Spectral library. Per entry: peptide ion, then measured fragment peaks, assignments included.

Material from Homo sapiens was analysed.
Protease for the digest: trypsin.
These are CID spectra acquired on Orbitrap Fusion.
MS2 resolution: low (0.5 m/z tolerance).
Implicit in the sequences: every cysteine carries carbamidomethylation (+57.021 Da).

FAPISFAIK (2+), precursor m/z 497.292
x:120.25 | rel:3
x:146.96 | rel:2
x:157.01 | rel:2
x:183.18 | rel:5
x:183.98 | rel:3
x:191.15 | rel:7 | assignment:a2
x:211.13 | rel:3
x:219.16 | rel:7 | assignment:b2
x:227.19 | rel:2
x:241.08 | rel:2
x:258.06 | rel:3
x:260.16 | rel:3 | assignment:y2
x:276.05 | rel:6
x:277.11 | rel:2
x:278.07 | rel:1
x:327.39 | rel:1
x:331.22 | rel:3 | assignment:y3
x:332.21 | rel:2
x:370.38 | rel:1
x:379.48 | rel:3
x:388.46 | rel:100 | assignment:y7^2
x:389.24 | rel:8
x:394.98 | rel:2
x:402.20 | rel:2
x:409.29 | rel:3
x:417.34 | rel:2
x:423.95 | rel:4
x:424.81 | rel:3
x:427.19 | rel:2
x:429.21 | rel:2
x:431.49 | rel:2
x:442.66 | rel:4
x:448.57 | rel:12
x:455.72 | rel:2
x:458.46 | rel:2
x:460.33 | rel:2
x:461.57 | rel:2
x:476.68 | rel:3
x:478.53 | rel:2
x:487.86 | rel:2
x:488.90 | rel:4
x:492.30 | rel:1
x:493.57 | rel:3
x:501.49 | rel:2
x:513.42 | rel:1
x:514.44 | rel:2
x:515.50 | rel:1
x:516.39 | rel:3 | assignment:b5
x:517.29 | rel:2
x:528.09 | rel:2
x:544.09 | rel:2
x:548.14 | rel:2
x:560.13 | rel:4
x:564.54 | rel:5
x:565.43 | rel:15 | assignment:y5
x:566.37 | rel:9
x:567.30 | rel:3
x:568.98 | rel:2
x:592.57 | rel:2
x:593.67 | rel:1
x:602.10 | rel:2
x:604.56 | rel:2
x:608.88 | rel:2
x:613.45 | rel:2
x:614.81 | rel:5
x:623.54 | rel:2
x:627.40 | rel:2
x:628.48 | rel:2
x:629.47 | rel:5
x:630.37 | rel:8
x:631.33 | rel:2
x:632.58 | rel:2
x:633.33 | rel:3
x:640.34 | rel:2
x:648.40 | rel:3
x:650.64 | rel:2
x:672.56 | rel:3
x:678.40 | rel:7 | assignment:y6
x:679.41 | rel:7
x:680.56 | rel:3
x:681.47 | rel:2
x:694.66 | rel:3
x:699.62 | rel:2
x:715.49 | rel:2
x:729.48 | rel:1
x:748.09 | rel:2
x:757.45 | rel:1
x:759.17 | rel:2
x:769.51 | rel:3
x:774.42 | rel:2
x:775.51 | rel:35 | assignment:y7
x:776.53 | rel:30
x:777.60 | rel:6
x:794.36 | rel:2
x:798.52 | rel:4
x:803.41 | rel:5
x:846.57 | rel:3 | assignment:y8
x:847.65 | rel:3 | assignment:b8
x:863.37 | rel:2
x:895.55 | rel:3
How sure: 99%

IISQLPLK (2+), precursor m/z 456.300
x:198.39 | rel:4
x:199.16 | rel:34 | assignment:a2
x:200.23 | rel:4
x:216.13 | rel:3
x:227.22 | rel:10 | assignment:b2
x:228.12 | rel:5
x:229.09 | rel:3
x:249.11 | rel:3
x:278.98 | rel:5
x:280.78 | rel:4
x:322.20 | rel:5
x:340.05 | rel:3
x:348.72 | rel:3
x:357.26 | rel:19 | assignment:y3
x:358.27 | rel:10
x:358.97 | rel:11
x:361.05 | rel:3
x:363.95 | rel:3
x:366.22 | rel:3
x:374.66 | rel:3
x:381.07 | rel:3
x:383.34 | rel:3
x:390.33 | rel:3
x:393.19 | rel:4
x:394.93 | rel:5
x:397.08 | rel:3
x:398.93 | rel:4
x:412.93 | rel:6
x:416.18 | rel:4
x:425.20 | rel:3
x:437.46 | rel:8
x:438.82 | rel:7
x:447.63 | rel:6
x:448.33 | rel:7
x:463.12 | rel:3
x:470.38 | rel:5 | assignment:y4
x:472.47 | rel:3
x:483.15 | rel:3
x:526.48 | rel:3
x:528.48 | rel:5
x:529.35 | rel:4
x:537.39 | rel:3 | assignment:b5-H2O
x:540.15 | rel:4
x:548.02 | rel:3
x:551.20 | rel:3
x:552.25 | rel:10
x:555.48 | rel:3
x:569.57 | rel:3
x:574.36 | rel:4
x:583.09 | rel:3
x:584.10 | rel:3
x:589.20 | rel:3
x:591.44 | rel:3
x:592.24 | rel:3
x:598.31 | rel:6
x:599.32 | rel:3
x:611.99 | rel:3
x:612.80 | rel:3
x:617.31 | rel:3
x:618.62 | rel:3
x:619.54 | rel:3
x:626.34 | rel:3
x:655.30 | rel:3
x:659.18 | rel:4
x:665.40 | rel:10
x:667.60 | rel:4
x:669.40 | rel:4
x:676.53 | rel:4
x:685.45 | rel:100 | assignment:y6
x:686.48 | rel:62
x:687.50 | rel:22
x:688.34 | rel:3
x:690.60 | rel:7
x:691.44 | rel:4
x:692.43 | rel:4
x:711.16 | rel:3
x:712.33 | rel:7
x:734.37 | rel:3
x:743.25 | rel:3
x:748.31 | rel:3
x:761.23 | rel:3
x:764.53 | rel:3
x:766.36 | rel:4
x:768.94 | rel:3
x:776.45 | rel:7
x:777.66 | rel:3
x:783.66 | rel:3
x:784.64 | rel:4
x:790.49 | rel:3
x:796.42 | rel:3
x:797.34 | rel:3
x:798.61 | rel:22 | assignment:y7
x:799.48 | rel:24
x:800.62 | rel:8
x:811.43 | rel:5
x:832.58 | rel:5
x:861.20 | rel:5
x:872.59 | rel:3
x:886.56 | rel:6
x:887.38 | rel:4
How sure: 95%

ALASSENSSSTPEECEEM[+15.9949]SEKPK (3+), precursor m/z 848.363
x:157.09 | rel:25 | assignment:a2
x:185.08 | rel:34 | assignment:b2
x:256.12 | rel:13 | assignment:b3
x:341.18 | rel:6
x:372.33 | rel:6 | assignment:y3
x:497.68 | rel:10
x:518.31 | rel:27 | assignment:b11^2
x:548.74 | rel:7
x:558.26 | rel:7
x:568.84 | rel:6
x:577.46 | rel:9 | assignment:y9^2
x:586.95 | rel:6
x:644.94 | rel:6
x:648.00 | rel:12
x:681.69 | rel:7
x:700.14 | rel:10
x:701.12 | rel:9
x:706.63 | rel:7 | assignment:y11^2
x:723.86 | rel:6
x:728.65 | rel:26
x:734.24 | rel:9
x:743.52 | rel:6
x:751.09 | rel:17
x:752.50 | rel:9
x:754.99 | rel:32 | assignment:y12^2
x:755.79 | rel:13
x:758.27 | rel:11
x:763.56 | rel:13 | assignment:y20^3
x:764.58 | rel:6
x:766.04 | rel:12
x:769.94 | rel:20
x:775.00 | rel:8
x:779.59 | rel:9
x:781.27 | rel:9
x:782.17 | rel:27
x:783.54 | rel:9
x:787.29 | rel:21 | assignment:y21^3
x:788.13 | rel:31
x:806.10 | rel:11
x:807.07 | rel:13
x:815.49 | rel:8
x:819.03 | rel:9
x:821.62 | rel:12
x:825.18 | rel:17
x:830.69 | rel:6
x:836.68 | rel:9
x:837.41 | rel:9
x:842.69 | rel:25 | assignment:parent-H2O^3
x:843.35 | rel:14
x:865.63 | rel:6
x:892.71 | rel:48 | assignment:y15^2
x:893.55 | rel:46
x:906.13 | rel:6
x:922.01 | rel:6
x:923.07 | rel:7
x:927.74 | rel:18
x:928.66 | rel:13
x:934.64 | rel:9
x:935.83 | rel:20 | assignment:y16^2
x:936.62 | rel:64
x:937.42 | rel:11
x:961.24 | rel:15
x:967.33 | rel:7
x:972.97 | rel:9
x:976.70 | rel:6
x:984.30 | rel:12
x:985.14 | rel:15
x:993.20 | rel:48 | assignment:y17^2
x:994.08 | rel:60
x:1007.04 | rel:7
x:1025.92 | rel:10
x:1048.55 | rel:6 | assignment:y18-H2O^2
x:1049.76 | rel:21
x:1057.69 | rel:48 | assignment:y18^2
x:1058.69 | rel:52
x:1069.60 | rel:10
x:1075.68 | rel:6
x:1092.94 | rel:24
x:1101.29 | rel:49 | assignment:y19^2
x:1102.12 | rel:59
x:1103.06 | rel:7
x:1112.82 | rel:10
x:1118.70 | rel:11
x:1127.70 | rel:6
x:1135.68 | rel:6
x:1136.75 | rel:21
x:1144.84 | rel:54 | assignment:y20^2
x:1145.71 | rel:81
x:1146.42 | rel:8
x:1148.06 | rel:7
x:1149.04 | rel:22
x:1154.46 | rel:6
x:1163.62 | rel:12
x:1171.37 | rel:22
x:1172.24 | rel:20
x:1177.29 | rel:6
x:1180.31 | rel:88 | assignment:y21^2
x:1181.18 | rel:100
x:1182.01 | rel:18
x:1275.75 | rel:7
How sure: 99%